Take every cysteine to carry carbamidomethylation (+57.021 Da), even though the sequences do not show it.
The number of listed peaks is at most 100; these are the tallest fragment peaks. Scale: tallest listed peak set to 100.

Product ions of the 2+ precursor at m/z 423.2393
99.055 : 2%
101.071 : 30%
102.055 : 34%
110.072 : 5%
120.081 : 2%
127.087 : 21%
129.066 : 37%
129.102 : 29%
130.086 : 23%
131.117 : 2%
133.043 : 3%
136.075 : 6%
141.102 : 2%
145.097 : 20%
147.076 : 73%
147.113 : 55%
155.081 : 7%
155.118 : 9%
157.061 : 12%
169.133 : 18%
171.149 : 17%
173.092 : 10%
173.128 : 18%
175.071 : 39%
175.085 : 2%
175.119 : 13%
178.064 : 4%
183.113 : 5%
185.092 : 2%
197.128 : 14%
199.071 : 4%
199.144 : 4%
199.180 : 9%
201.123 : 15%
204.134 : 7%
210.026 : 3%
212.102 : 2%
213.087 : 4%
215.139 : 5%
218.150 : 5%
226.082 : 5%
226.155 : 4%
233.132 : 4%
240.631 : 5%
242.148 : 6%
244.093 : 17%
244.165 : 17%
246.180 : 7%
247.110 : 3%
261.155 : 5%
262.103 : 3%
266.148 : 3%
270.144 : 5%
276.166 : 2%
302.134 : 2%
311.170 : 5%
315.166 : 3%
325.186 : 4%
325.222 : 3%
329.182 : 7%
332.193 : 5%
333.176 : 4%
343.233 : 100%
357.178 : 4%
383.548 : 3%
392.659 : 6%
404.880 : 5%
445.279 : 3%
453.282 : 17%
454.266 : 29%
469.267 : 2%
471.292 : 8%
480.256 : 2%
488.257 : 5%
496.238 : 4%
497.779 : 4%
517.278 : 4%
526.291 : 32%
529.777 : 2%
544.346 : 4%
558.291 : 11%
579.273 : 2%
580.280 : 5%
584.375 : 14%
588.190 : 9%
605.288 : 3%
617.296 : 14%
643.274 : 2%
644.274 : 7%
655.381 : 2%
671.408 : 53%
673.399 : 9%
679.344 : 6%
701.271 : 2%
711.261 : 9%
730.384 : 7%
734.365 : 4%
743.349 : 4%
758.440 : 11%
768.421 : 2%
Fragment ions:
101.071,imm(Q)
129.102,y1-H2O
130.086,y1-NH3
147.076,a2
147.113,y1
157.061,b2-H2O
169.133,internal-PV-CO
173.128,internal-SL-CO
175.071,b2
183.113,internal-SL-H2O
197.128,internal-PV
201.123,internal-SL
242.148,internal-LQ
244.093,b3-H2O
246.180,y2
262.103,b3
311.170,internal-SLQ-H2O
325.186,internal-QPV
325.222,y3-H2O
329.182,internal-SLQ
343.233,y3
357.178,b4-H2O
453.282,y4-H2O
454.266,y4-NH3
471.292,y4
584.375,y5
671.408,y6
758.440,y7
Rank 1: SSSLQPVK 99%
Molecular formula: C36H64N10O13 | Calculated monoisotopic mass: 844.4654 Da | Precursor error: -1.6 ppm | Matched intensity: 57% | Backbone bonds with an ion: 7 of 7 | Source protein: Protein jagged-1 (JAG1, P78504) | Protein's organism: Homo sapiens | Precursor neutral mass: 844.464 Da

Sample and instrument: The biological source of the sample is Homo sapiens. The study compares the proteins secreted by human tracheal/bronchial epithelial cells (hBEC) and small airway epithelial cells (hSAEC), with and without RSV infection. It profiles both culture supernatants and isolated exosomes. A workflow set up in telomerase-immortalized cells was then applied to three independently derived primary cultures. The protease here was trypsin. Ions fragmented via HCD.